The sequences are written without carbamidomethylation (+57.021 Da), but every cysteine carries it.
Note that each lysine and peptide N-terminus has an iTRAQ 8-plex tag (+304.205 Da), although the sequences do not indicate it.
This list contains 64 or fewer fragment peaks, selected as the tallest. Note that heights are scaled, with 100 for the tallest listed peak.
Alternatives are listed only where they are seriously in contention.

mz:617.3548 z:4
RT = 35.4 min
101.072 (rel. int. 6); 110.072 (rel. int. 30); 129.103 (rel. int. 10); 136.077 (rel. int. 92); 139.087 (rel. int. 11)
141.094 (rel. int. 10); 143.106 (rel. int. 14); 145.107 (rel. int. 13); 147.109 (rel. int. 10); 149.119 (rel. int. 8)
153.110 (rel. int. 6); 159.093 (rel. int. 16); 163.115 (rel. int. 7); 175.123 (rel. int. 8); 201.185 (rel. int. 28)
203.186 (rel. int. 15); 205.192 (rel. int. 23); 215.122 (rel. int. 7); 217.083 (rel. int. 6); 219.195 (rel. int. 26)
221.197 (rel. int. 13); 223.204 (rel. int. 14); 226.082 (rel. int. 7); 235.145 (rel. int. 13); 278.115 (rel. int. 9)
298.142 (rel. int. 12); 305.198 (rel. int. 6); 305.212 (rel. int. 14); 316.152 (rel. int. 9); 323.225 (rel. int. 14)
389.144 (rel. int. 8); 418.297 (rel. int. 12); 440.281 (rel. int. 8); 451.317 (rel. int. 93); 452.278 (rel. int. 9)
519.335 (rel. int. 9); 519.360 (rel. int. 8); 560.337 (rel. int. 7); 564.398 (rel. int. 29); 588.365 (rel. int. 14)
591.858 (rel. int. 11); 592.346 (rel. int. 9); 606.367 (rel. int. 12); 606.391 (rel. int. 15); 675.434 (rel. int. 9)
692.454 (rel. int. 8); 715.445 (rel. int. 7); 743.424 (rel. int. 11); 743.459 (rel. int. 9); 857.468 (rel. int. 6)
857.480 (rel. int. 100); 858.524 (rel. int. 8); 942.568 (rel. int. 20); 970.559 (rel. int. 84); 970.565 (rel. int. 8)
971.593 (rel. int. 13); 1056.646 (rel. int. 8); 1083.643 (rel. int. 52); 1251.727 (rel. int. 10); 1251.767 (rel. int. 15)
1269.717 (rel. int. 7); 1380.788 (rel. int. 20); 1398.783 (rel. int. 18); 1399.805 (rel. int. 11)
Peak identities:
451.317 → y1
564.398 → y2
692.454 → y3
519.335 → b2
606.367 → b3
743.424 → b4
857.480 → b5
970.565 → b6
1083.643 → b7
591.858 → b8(2+)
1398.783 → b10
675.434 → y3-NH3
588.365 → b3-H2O
1251.727 → b9-H2O
1380.788 → b10-H2O
942.568 → a6
217.083 → SE internal
278.115 → YN internal
316.152 → VSE internal
440.281 → NLLV internal
110.072 → imm(H)
136.077 → imm(Y)
305.212 → whole tag
Putative peptide: TLSHNLLVSEVYNQLK (98%)
Calculated monoisotopic mass: 2465.4103 Da
Precursor mass error: -8.2 ppm
Matched intensity: 53%

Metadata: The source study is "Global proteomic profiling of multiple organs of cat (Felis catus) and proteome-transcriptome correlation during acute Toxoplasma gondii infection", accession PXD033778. The sample comes from Felis catus. Recorded for this sample: time: 7 days post-infection. The protease used was trypsin. Recorded on TripleTOF 5600.